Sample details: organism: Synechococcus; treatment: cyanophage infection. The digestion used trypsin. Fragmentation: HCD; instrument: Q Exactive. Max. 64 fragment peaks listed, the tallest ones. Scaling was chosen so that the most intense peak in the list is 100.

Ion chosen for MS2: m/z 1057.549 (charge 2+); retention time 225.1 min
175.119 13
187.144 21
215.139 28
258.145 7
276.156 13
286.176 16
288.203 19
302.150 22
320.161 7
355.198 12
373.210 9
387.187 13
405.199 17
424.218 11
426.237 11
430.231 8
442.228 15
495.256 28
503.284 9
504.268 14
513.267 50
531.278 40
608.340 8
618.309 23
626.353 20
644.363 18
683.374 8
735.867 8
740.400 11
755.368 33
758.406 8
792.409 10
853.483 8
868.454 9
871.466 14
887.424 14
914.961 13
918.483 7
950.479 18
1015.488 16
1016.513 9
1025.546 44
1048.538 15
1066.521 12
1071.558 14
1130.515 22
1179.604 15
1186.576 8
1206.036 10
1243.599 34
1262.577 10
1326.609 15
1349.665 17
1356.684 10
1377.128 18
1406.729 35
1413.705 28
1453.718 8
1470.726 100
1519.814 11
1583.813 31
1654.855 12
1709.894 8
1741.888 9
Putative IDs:
  TLASSAIGGILDM[Oxidation]IHNVEEK (0.99)
Monoisotopic mass: 2113.0725 Da
Intensity explained: 77%
Bond coverage: 17 of 19
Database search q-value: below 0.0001
Neutral mass: 2113.083 Da
Residues whose order the peaks leave open: T1-L2, E19-K20
Explained peaks: y2 (276.156), y3 (405.199), y4 (504.268), y5 (618.309), y6 (755.368), y7 (868.454), y8 (1015.488), y9 (1130.515), y10 (1243.599), y11 (1356.684), y12 (1413.705), y13 (1470.726), y13(2+) (735.867), y14 (1583.813), y14(2+) (792.409), y15 (1654.855), y16 (1741.888), y17(2+) (914.961), y18(2+) (950.479), b2 (215.139), b3 (286.176), b4 (373.210), b6 (531.278), b7 (644.363), b9 (758.406), b17 (1709.894), y2-18 (258.145), y3-18 (387.187), y9-64 (1066.521), y10-64 (1179.604), y13-64 (1406.729), y14-64 (1519.814), y18-64(2+) (918.483), b4-18 (355.198), b5-18 (442.228), b6-18 (513.267), b7-18 (626.353), b8-18 (683.374), b9-18 (740.400), b10-18 (853.483), a2 (187.144), a6 (503.284), precursor-64(2+) (1025.546), precursor-18(2+) (1048.538)